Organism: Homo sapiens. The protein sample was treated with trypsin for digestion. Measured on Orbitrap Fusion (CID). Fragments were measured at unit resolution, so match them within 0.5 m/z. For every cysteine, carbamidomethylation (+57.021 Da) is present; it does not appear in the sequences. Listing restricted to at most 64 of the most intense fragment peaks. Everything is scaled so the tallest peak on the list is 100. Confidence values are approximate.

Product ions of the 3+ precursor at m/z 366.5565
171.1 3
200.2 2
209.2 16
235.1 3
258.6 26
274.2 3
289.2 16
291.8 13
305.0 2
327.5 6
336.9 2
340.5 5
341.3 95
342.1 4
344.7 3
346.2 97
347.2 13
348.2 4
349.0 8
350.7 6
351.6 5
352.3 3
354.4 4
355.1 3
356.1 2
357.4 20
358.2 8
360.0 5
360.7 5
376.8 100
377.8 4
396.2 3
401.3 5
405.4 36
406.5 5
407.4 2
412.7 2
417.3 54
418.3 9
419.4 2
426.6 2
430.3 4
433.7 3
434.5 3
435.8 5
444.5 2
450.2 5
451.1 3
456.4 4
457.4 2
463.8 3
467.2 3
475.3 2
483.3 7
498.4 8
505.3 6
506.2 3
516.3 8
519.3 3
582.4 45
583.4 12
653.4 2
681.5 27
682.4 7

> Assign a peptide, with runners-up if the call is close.
RAVVGVVAGGGR (0.99)

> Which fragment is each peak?
a2	200.2
y5++	209.2
y6++	258.6
y3	289.2
b6++	291.8
b7++	341.3
y4	346.2
b8++	376.8
b9++	405.4
y5	417.3
y5 iso1	418.3
b5	483.3
y6	516.3
b6	582.4
b6 iso1	583.4
b7	681.5
b7 iso1	682.4